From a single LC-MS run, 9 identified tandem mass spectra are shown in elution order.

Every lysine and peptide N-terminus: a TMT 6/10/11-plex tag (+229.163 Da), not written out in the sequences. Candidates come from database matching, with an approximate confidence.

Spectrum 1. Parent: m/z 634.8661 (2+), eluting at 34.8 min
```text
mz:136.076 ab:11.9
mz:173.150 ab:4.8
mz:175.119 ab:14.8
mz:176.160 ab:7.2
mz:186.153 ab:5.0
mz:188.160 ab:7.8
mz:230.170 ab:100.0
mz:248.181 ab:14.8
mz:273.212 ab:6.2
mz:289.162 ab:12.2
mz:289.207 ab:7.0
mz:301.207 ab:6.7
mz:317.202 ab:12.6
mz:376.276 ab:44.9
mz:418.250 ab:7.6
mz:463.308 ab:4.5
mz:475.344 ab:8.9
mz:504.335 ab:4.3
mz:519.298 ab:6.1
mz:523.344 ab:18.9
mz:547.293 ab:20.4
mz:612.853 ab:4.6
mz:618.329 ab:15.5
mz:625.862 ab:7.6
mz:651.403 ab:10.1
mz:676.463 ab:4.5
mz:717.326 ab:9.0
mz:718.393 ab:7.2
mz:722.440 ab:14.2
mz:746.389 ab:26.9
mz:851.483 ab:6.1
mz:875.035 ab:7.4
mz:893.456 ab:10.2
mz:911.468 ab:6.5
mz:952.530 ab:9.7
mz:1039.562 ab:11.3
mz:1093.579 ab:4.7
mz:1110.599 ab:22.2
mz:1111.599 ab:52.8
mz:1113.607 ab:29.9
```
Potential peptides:
- STEAQFK 0.99
Measured neutral mass: 1267.718 Da
Assigned peaks: 230.17 [whole tag], 289.21 [a1], 317.20 [b1], 376.28 [y1], 418.25 [b2], 519.30 [a3], 523.34 [y2], 547.29 [b3], 618.33 [b4], 625.86 [prec-18^2], 651.40 [y3], 718.39 [a5], 722.44 [y4], 746.39 [b5], 851.48 [y5], 893.46 [b6], 952.53 [y6]

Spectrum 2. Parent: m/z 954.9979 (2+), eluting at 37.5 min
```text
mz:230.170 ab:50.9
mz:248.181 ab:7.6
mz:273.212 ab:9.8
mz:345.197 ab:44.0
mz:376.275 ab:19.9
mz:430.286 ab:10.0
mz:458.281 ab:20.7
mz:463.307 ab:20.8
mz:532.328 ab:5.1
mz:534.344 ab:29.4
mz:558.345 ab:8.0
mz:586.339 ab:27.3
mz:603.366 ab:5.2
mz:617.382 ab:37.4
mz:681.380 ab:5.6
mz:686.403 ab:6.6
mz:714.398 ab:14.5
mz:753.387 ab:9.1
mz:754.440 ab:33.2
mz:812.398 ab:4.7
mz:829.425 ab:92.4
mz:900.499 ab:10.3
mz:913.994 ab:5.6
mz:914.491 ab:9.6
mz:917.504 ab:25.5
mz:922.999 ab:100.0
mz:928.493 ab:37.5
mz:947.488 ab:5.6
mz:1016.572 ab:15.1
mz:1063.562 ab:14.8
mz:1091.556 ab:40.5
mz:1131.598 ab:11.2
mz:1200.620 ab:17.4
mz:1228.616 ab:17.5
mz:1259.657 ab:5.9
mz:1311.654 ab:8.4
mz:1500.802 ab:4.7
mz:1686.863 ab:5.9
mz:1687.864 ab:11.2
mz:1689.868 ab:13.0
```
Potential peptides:
- DLQQDVYHM[Oxidation]ASK 0.99
Measured neutral mass: 1907.981 Da
Assigned peaks: 230.17 [whole tag], 345.20 [b1], 376.28 [y1], 430.29 [a2], 458.28 [b2], 463.31 [y2], 534.34 [y3], 558.35 [a3], 586.34 [b3], 617.38 [y4-64], 681.38 [y4], 686.40 [a4], 714.40 [b4], 754.44 [y5-64], 812.40 [b5-17], 829.43 [b5], 900.50 [a6], 917.50 [y6-64], 923.00 [prec-64^2], 928.49 [b6], 1016.57 [y7-64], 1063.56 [a7], 1091.56 [b7], 1131.60 [y8-64], 1200.62 [a8], 1228.62 [b8], 1259.66 [y9-64], 1311.65 [b9-64], 1500.80 [y11-64]

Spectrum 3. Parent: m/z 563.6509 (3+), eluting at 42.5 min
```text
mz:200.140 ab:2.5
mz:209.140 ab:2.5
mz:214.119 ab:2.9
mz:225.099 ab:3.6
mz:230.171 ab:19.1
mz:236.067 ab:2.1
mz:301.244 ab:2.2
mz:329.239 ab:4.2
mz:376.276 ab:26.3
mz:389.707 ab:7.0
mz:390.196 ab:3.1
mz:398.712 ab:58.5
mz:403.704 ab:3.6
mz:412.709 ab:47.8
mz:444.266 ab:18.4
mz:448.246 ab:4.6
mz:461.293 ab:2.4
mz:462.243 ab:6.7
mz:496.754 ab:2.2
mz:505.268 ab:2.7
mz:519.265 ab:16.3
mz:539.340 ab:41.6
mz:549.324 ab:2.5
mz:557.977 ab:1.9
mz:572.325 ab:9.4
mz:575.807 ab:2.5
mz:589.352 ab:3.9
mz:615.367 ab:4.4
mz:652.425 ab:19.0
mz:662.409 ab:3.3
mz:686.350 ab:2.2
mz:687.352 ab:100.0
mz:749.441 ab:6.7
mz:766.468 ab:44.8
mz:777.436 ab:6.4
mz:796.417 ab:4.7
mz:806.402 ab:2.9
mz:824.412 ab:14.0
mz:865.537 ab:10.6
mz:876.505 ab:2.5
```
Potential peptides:
- VDQDHVNLYK 0.99
Measured neutral mass: 1687.931 Da
Assigned peaks: 214.12 [int VN], 230.17 [whole tag], 301.24 [a1], 329.24 [b1], 376.28 [y1], 403.70 [b5-18^2], 412.71 [b5^2], 444.27 [b2], 462.24 [b6^2], 519.27 [b7^2], 539.34 [y2], 557.98 [prec-17^3], 572.33 [b3], 575.81 [b8^2], 652.43 [y3], 687.35 [b4], 749.44 [y4-17], 766.47 [y4], 796.42 [a5], 806.40 [b5-18], 824.41 [b5], 865.54 [y5]

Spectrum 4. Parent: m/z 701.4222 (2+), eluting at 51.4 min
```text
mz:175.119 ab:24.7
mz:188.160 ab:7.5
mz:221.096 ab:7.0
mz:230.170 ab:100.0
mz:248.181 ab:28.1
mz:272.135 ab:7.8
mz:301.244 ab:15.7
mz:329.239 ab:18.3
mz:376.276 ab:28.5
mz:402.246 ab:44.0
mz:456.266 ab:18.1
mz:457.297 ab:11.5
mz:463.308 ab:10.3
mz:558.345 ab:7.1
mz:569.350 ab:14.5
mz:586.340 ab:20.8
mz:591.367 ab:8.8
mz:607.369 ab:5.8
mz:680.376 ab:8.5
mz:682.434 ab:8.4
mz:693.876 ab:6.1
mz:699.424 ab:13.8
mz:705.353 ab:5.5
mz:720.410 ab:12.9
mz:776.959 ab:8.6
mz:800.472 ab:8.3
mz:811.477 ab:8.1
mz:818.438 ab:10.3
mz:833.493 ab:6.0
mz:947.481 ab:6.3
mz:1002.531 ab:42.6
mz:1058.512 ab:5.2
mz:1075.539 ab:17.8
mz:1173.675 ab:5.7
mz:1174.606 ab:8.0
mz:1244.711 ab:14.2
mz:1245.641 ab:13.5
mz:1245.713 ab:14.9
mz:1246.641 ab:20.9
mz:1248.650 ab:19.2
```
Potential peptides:
- PELIEQSK 0.99
Measured neutral mass: 1400.830 Da
Assigned peaks: 230.17 [whole tag], 376.28 [y1], 456.27 [b2], 463.31 [y2], 569.35 [b3], 591.37 [y3], 682.43 [b4], 720.41 [y4], 811.48 [b5], 833.49 [y5]
Apparently also in the isolation window: VQELTSDLNR [z=2] - 175.12 [y1], 402.25 [y3], 457.30 [b2], 586.34 [b3], 699.42 [b4], 705.35 [y6], 800.47 [b5], 818.44 [y7], 947.48 [y8], 1002.53 [b7], 1075.54 [y9]

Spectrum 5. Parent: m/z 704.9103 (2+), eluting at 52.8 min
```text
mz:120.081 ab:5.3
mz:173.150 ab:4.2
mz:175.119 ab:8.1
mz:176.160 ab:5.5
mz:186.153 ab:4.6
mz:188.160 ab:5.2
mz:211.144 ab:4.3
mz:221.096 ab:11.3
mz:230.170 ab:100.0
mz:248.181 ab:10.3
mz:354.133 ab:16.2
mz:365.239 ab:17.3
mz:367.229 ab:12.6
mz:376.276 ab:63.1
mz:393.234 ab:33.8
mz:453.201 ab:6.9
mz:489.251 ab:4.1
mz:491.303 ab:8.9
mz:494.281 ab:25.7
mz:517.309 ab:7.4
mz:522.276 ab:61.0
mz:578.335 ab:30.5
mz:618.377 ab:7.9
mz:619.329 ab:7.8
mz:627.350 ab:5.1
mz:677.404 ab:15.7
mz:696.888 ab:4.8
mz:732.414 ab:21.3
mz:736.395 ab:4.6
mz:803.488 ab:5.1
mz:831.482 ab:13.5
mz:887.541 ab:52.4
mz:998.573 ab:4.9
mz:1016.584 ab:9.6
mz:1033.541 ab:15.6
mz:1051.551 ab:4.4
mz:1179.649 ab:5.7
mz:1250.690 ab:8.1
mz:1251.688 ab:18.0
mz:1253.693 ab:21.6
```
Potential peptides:
- YEPLVSDK 0.99
Measured neutral mass: 1407.806 Da
Assigned peaks: 211.14 [int PL], 230.17 [whole tag], 365.24 [a1], 376.28 [y1], 393.23 [b1], 491.30 [y2], 494.28 [a2], 522.28 [b2], 578.34 [y3], 619.33 [b3], 677.40 [y4], 732.41 [b4], 803.49 [a5], 831.48 [b5], 887.54 [y6], 998.57 [y7-18], 1016.58 [y7], 1033.54 [b7]

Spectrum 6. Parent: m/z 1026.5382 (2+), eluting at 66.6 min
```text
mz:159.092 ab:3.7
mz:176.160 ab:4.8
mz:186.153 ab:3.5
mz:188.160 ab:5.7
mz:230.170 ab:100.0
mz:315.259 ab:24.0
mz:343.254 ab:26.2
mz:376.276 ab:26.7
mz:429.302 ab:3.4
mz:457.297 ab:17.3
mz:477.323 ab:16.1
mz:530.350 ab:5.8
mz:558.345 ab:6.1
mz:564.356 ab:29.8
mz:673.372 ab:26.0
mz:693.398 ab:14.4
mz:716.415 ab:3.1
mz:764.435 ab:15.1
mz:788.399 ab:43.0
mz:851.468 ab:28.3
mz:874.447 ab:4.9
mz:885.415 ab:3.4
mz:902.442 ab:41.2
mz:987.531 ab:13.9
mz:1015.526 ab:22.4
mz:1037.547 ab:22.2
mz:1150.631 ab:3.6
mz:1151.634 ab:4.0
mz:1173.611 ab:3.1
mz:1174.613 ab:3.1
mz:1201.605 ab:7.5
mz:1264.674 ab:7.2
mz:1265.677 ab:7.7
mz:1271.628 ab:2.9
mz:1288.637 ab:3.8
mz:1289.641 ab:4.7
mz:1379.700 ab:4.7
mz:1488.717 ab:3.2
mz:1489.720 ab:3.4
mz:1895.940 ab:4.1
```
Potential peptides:
- INTDDNIWSAESTK 0.99
Measured neutral mass: 2051.062 Da
Assigned peaks: 159.09 [immonium W], 230.17 [whole tag], 315.26 [a1], 343.25 [b1], 376.28 [y1], 429.30 [a2], 457.30 [b2], 477.32 [y2], 530.35 [a3], 558.35 [b3], 564.36 [y3], 673.37 [b4], 693.40 [y4], 764.44 [y5], 788.40 [b5], 851.47 [y6], 874.45 [a6], 885.42 [b6-17], 902.44 [b6], 987.53 [a7], 1015.53 [b7], 1037.55 [y7], 1150.63 [y8], 1151.63 [y8+i], 1173.61 [a8], 1174.61 [a8+i], 1201.61 [b8], 1264.67 [y9], 1265.68 [y9+i], 1288.64 [b9], 1289.64 [b9+i], 1379.70 [y10], 1488.72 [b11], 1489.72 [b11+i]

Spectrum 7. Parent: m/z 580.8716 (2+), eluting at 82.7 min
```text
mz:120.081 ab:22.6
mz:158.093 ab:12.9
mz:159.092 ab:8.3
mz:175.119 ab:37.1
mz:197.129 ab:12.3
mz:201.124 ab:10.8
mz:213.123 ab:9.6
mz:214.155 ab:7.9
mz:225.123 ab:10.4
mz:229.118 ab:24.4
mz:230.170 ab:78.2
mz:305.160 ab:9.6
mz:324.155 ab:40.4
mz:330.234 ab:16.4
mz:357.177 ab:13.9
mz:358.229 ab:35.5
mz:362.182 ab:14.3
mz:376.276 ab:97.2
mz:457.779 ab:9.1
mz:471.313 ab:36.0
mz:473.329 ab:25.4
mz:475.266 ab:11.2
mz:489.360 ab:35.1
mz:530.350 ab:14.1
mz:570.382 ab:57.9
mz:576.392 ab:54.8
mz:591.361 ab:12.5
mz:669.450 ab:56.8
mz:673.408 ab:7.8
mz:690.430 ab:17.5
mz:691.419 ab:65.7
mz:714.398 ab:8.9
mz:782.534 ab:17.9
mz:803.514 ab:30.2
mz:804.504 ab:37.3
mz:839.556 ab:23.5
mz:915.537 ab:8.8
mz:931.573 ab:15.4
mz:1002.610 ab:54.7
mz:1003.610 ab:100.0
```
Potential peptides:
- QLVVLGFR 0.99
Measured neutral mass: 1159.729 Da
Assigned peaks: 120.08 [immonium F], 158.09 [y1-17], 175.12 [y1], 230.17 [whole tag], 305.16 [y2-17], 330.23 [a1], 358.23 [b1], 362.18 [y3-17], 471.31 [b2], 475.27 [y4-17], 570.38 [b3], 591.36 [y5], 669.45 [b4], 673.41 [y6-17], 690.43 [y6], 782.53 [b5], 803.51 [y7], 839.56 [b6]

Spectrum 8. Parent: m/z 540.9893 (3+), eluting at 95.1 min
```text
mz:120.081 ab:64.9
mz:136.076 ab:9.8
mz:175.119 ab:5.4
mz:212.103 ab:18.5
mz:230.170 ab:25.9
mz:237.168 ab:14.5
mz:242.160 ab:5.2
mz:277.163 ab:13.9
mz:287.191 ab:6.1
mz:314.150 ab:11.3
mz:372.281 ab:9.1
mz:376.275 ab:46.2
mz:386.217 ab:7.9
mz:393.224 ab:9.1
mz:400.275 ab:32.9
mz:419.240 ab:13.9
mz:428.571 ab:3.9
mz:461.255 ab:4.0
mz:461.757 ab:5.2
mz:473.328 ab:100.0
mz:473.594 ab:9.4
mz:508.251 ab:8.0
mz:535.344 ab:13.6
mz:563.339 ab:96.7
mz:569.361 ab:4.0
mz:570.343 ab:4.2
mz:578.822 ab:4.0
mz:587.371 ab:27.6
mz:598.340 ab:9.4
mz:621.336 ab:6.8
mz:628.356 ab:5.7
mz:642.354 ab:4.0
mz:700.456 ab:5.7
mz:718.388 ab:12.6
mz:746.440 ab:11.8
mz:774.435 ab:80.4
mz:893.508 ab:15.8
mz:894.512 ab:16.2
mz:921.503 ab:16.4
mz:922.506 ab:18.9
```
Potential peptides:
- GLYPNFLNPK 0.99
Measured neutral mass: 1619.946 Da
Assigned peaks: 120.08 [immonium F], 136.08 [immonium Y], 212.10 [int PN], 230.17 [whole tag], 237.17 [y2^2], 287.19 [b1], 372.28 [a2], 376.28 [y1], 400.28 [b2], 473.33 [y2], 535.34 [a3], 563.34 [b3], 569.36 [y3-18], 570.34 [y3-17], 587.37 [y3], 700.46 [y4], 746.44 [a5], 774.44 [b5], 893.51 [a6], 894.51 [a6+i], 921.50 [b6], 922.51 [b6+i]

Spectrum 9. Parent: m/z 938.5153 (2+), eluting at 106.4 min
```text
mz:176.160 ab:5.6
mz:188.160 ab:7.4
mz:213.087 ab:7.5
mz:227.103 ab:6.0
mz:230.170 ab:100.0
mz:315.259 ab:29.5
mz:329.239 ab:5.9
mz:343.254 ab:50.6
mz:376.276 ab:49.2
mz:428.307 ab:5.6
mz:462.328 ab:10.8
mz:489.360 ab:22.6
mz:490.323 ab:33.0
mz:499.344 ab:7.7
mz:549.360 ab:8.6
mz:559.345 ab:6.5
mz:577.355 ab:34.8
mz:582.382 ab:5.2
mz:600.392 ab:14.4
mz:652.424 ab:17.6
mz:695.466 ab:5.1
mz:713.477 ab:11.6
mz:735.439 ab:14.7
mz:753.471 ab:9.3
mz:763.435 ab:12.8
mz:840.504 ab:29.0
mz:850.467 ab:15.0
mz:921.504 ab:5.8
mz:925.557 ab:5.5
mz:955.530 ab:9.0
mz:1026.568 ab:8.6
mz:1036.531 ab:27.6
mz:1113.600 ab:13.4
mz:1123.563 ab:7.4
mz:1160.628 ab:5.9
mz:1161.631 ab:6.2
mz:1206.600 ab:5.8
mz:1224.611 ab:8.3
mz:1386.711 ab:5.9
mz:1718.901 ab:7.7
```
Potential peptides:
- LFSWSADSTYIK 0.99
Measured neutral mass: 1875.016 Da
Assigned peaks: 230.17 [whole tag], 315.26 [a1], 343.25 [b1], 376.28 [y1], 462.33 [a2], 489.36 [y2], 490.32 [b2], 549.36 [a3], 559.35 [b3-18], 577.36 [b3], 652.42 [y3], 735.44 [a4], 753.47 [y4], 763.44 [b4], 840.50 [y5], 850.47 [b5], 921.50 [b6], 955.53 [y6], 1026.57 [y7], 1036.53 [b7], 1113.60 [y8], 1123.56 [b8], 1206.60 [b9-18], 1224.61 [b9], 1386.71 [y10]

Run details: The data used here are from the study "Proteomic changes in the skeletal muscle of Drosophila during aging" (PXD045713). The sample under study is from Drosophila melanogaster. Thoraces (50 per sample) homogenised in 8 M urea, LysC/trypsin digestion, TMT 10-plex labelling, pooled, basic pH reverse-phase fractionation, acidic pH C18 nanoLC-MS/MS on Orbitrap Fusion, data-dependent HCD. Conditions of this sample: run type: fraction series; strain: w1118; material: thorax (skeletal muscle), male; mixed conditions: age 1 week and 8 weeks; fraction: 15. The proteins were cleaved with trypsin. Fragmentation was carried out by HCD, with Orbitrap Fusion as the instrument.